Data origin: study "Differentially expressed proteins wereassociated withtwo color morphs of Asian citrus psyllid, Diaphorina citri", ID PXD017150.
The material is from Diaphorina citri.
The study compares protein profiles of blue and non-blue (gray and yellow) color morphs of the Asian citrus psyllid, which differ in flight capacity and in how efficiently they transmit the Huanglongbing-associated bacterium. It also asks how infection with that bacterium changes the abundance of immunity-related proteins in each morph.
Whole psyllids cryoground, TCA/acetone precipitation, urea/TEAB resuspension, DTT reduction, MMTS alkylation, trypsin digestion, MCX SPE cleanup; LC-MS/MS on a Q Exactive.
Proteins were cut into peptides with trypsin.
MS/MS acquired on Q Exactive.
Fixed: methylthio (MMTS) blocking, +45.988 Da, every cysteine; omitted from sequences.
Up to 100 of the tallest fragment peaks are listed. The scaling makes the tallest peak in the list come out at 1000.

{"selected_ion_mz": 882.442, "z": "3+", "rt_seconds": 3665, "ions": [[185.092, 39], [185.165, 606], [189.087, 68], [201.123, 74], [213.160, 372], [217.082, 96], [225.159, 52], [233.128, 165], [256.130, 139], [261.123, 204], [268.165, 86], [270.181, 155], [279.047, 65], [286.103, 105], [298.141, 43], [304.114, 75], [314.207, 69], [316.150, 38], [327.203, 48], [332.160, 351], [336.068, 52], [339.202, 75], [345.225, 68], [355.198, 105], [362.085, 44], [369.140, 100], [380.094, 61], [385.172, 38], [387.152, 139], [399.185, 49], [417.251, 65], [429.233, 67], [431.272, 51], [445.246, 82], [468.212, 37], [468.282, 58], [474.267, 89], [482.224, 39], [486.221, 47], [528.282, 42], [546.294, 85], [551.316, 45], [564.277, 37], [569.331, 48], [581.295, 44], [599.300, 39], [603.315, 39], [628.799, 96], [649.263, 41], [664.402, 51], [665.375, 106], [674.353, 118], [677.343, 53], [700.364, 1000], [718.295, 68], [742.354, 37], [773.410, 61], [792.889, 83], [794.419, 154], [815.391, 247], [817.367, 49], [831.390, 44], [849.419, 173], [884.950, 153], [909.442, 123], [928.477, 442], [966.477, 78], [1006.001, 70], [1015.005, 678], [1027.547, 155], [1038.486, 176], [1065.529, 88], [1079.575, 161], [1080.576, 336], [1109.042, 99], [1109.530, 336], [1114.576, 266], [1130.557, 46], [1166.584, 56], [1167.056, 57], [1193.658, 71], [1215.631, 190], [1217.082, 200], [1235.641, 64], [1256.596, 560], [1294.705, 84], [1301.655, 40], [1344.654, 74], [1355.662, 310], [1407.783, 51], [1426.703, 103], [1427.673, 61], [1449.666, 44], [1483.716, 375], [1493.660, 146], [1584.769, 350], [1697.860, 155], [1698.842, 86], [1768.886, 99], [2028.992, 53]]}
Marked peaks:
- 431.272: y3
- 665.375: y5
- 794.419: y6
- 909.442: y7
- 1038.486: y8
- 1109.530: y9
- 1256.596: y10
- 628.799: y10++
- 1355.662: y11
- 1426.703: y12
- 1483.716: y13
- 742.354: y13++
- 1584.769: y14
- 792.889: y14++
- 1697.860: y15
- 849.419: y15++
- 1768.886: y16
- 884.950: y16++
- 966.477: y17++
- 2028.992: y18
- 1015.005: y18++
- 1065.529: y19++
- 1109.042: y20++
- 1217.082: y22++
- 213.160: b2
- 314.207: b3
- 429.233: b4
- 1006.001: y18-H2O++
- 599.300: b6-H2O
- 185.165: a2
- 189.087: ST internal
- 201.123: VT internal
- 217.082: TD internal
- 233.128: PY-CO internal
- 261.123: PY internal
- 286.103: TDS-H2O internal
- 298.141: VTD-H2O internal
- 304.114: TDS internal
- 316.150: VTD internal
- 332.160: PYA internal
- 445.246: PYAL internal
- 546.294: PYALT internal
- 603.315: PYALTG internal
Top candidate: IVTDSTPYALTGAVFAEDESFQKR (99%)
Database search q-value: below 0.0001 | Protein's organism: Diaphorina citri | Residues whose order the peaks leave open: I1-V2, S20-F21, Q22-R24
Probable second peptide in the scan: GLVCETSVLDPEEGIR, charge 2, m/z 881.92; its peaks: b3 270.181, y3 345.225, y4 474.267, y6 700.364, y7 815.391, y8 928.477, y9 1027.547, y10 1114.576, y13 1493.660